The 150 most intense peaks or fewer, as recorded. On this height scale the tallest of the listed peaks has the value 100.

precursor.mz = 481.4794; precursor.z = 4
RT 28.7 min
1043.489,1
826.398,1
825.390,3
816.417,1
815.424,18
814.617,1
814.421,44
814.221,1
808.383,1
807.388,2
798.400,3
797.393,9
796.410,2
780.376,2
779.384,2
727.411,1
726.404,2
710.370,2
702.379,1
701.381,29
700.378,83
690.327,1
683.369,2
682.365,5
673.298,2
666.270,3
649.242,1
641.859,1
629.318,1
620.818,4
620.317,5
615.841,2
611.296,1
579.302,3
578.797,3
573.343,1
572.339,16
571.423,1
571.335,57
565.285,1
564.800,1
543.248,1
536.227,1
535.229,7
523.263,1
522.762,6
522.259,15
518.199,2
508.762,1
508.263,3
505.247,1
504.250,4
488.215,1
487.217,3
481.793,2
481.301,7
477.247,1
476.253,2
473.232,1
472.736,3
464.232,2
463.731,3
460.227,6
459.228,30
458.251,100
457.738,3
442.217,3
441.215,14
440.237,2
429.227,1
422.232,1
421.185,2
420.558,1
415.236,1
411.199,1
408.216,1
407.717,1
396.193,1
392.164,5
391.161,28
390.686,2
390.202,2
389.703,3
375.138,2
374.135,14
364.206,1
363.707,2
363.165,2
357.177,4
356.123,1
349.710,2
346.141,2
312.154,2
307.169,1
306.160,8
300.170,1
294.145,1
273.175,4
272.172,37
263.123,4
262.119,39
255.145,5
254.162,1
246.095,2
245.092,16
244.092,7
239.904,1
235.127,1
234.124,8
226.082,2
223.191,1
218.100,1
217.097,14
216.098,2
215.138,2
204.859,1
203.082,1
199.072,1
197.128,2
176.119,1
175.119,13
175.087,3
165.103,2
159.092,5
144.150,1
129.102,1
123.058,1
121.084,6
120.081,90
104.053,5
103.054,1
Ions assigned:
- y1 +R, 175.119
- y2 +M, 306.160
- y3 +D, 421.185
- y4 +N, 535.229
- y5 +M, 666.270
- b6, 726.404
- b6(2+), 363.707
- b7(2+) +M, 429.227
- b8(2+) +G, 457.738
- b9(2+) +E, 522.259
- b10(2+) +L, 578.797
- b11(2+) +T, 629.318
- y4-NH3, 518.199
- y5-NH3, 649.242
- b5-H2O, 571.335
- b11-H2O(2+), 620.317
- M immonium, 104.053
- F immonium, 120.081
- F immonium iso1, 121.084
- b6(2+) iso1, 364.206
- b9(2+) iso1, 522.762
- b9(2+) iso2, 523.263
- b5-H2O iso1, 572.339
- b5-H2O iso2, 573.343
- b10(2+) iso1, 579.302
- b11-H2O(2+) iso1, 620.818
- b6 iso1, 727.411
Possible peptides:
#1 TFRIAHMGELTMNDMR, probability 0.90
Elemental formula: C80H131N25O24S3 | Calculated monoisotopic mass: 1921.8961 Da | Precursor error: -3.9 ppm | Bond coverage: 10 of 15 | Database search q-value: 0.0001 | Organism: Akkermansia muciniphila | Measured neutral mass: 1921.888 Da
Probable second peptide in the scan: FNEIWPR, 2+, precursor 481.25. Ions: b2 262.119, y2 272.172, b3 391.161, y3 458.251, b5 690.327, y5 700.378, y6 814.421

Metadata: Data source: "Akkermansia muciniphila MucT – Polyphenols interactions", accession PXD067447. The biological source of the sample is Akkermansia muciniphila ATCC BAA-835. Sample conditions: strain: MucT (ATCC BAA-835); material: cells; medium: basal medium; treatment: vehicle control; time: 12 h. Protease used: trypsin. These are HCD spectra acquired on Orbitrap Exploris 480.